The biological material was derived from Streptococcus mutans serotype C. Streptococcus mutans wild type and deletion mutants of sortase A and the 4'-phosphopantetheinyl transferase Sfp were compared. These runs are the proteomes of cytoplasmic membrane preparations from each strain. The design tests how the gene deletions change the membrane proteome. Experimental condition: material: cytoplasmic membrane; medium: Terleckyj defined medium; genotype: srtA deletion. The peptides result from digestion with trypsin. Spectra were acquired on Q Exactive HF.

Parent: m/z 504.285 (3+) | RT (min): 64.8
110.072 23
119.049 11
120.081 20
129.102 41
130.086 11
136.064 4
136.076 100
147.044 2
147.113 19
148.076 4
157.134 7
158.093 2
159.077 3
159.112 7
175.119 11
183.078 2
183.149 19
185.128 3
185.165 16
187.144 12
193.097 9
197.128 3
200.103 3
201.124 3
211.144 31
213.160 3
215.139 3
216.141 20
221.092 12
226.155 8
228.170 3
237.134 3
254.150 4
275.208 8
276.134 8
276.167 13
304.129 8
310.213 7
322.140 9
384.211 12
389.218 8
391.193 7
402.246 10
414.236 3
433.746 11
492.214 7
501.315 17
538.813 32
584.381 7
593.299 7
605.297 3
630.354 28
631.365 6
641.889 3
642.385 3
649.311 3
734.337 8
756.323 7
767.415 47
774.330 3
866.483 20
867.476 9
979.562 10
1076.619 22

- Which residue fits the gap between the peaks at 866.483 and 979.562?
  Between the peaks lies a gap of 113.079, matching leucine or isoleucine (L/I), for which the residue mass is 113.084.

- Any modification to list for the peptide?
  Negative.

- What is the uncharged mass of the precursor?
  The neutral mass is 1509.833 Da, from (m/z − 1.00728) × 3.

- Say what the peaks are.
  y1 (175.119), y4 (402.246), y5 (501.315), y6 (630.354), y7 (767.415), y7^2+ (384.211), y8 (866.483), y8^2+ (433.746), y9 (979.562), y10 (1076.619), y10^2+ (538.813), b2 (221.092), b3 (322.140), y1-NH3 (158.093), b3-H2O (304.129), a2 (193.097), internal GT (159.077), internal LP-CO (183.149), internal LV-CO (185.165), internal TL-CO (187.144), internal TL-H2O (197.128), internal LP (211.144), internal LV (213.160), internal TL (215.139), internal VH (237.134), internal PLV (310.213), H immonium (110.072), Y immonium (136.076)

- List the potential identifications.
  YGTLPLVHEVGGLR
Posterior probability: 0.99

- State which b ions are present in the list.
  b2 and b3.

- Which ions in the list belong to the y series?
  y1, y4, y5, y6, y7, y8, y9 and y10.

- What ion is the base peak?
  For m/z 136.076, the assignment is Y immonium: the immonium ion of tyrosine.

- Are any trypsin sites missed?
  Zero missed sites.